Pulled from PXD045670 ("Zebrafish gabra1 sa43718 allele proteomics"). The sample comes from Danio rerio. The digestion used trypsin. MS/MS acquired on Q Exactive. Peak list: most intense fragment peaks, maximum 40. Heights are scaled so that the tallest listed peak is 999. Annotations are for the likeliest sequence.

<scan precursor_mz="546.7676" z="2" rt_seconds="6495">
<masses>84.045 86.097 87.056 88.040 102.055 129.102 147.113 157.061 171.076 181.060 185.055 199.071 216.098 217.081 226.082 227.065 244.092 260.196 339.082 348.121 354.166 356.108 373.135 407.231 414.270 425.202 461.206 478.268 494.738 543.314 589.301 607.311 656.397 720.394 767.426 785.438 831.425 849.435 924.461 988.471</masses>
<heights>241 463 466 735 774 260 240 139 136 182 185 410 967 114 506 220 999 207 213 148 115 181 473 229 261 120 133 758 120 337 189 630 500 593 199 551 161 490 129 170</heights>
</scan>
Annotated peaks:
244.09	b_2
216.10	a_2
102.06	imm(E)
478.27	y_4
607.31	y_5
720.39	y_6
785.44	y_7-CH4SO
226.08	b_2-H2O
656.40	y_6-CH4SO
849.44	y_7
373.14	b_3
87.06	a_1
86.10	imm(L/I)
543.31	y_5-CH4SO
414.27	y_4-CH4SO
129.10	y_1-H2O
84.05	imm(E-H2O)
147.11	y_1
407.23	y_3
227.07	b_2-NH3
260.20	y_2
589.30	y_5-H2O
356.11	b_3-NH3
831.43	y_7-H2O
348.12	EAM(+15.99) internal
461.21	LEAM(+15.99) internal
Potential peptides:
1. NEELEAM(+15.99)IK, probability 0.99
Modifications: oxidation on M7
Chemical formula: C45H77N11O18S
Calculated monoisotopic mass: 1091.5169 Da
Mass error: +3.4 ppm
Backbone bonds with an ion: 7 of 8
Neutral mass: 1091.521 Da